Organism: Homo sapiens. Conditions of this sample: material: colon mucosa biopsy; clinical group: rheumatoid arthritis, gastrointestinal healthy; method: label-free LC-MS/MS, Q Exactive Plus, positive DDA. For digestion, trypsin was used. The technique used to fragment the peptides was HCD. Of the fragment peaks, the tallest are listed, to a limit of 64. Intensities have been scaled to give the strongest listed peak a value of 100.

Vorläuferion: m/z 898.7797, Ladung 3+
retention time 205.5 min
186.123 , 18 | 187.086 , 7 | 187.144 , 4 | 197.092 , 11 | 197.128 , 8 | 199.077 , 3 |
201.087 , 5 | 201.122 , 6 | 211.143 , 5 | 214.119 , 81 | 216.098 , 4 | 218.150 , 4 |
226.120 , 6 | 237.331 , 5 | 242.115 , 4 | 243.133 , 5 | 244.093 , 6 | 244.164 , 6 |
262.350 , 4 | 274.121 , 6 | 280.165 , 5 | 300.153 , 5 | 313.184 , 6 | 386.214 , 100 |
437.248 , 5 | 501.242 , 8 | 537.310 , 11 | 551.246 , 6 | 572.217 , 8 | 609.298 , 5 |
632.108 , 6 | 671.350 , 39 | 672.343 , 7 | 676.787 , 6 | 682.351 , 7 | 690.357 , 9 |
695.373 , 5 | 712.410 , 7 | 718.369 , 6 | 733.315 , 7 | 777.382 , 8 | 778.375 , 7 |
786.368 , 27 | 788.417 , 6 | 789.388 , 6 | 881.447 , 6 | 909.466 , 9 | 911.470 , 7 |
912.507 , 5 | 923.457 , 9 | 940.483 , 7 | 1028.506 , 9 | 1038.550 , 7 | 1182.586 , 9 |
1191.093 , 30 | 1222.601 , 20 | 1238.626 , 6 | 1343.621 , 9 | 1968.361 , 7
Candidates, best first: {"VNVPGSQAQLKEVWEELDGLDPNR at M+1": "90%"}
Mods: none
Formula: C117H185N33O40
Calculated mass: 2692.3457 Da
Matched intensity: 59%
Identified fragments:
186.123 a2
197.092 b2-NH3
197.128 int(VP)
214.119 b2
216.098 int(SQ)
242.115 int(PGS)
243.133 int(EL)
313.184 b3
386.214 y3
501.242 y4
671.350 y6
682.351 b7
786.368 y7
881.447 b9
1028.506 y9
1182.586 y21-NH3 2+
1191.093 y21 2+
1343.621 y11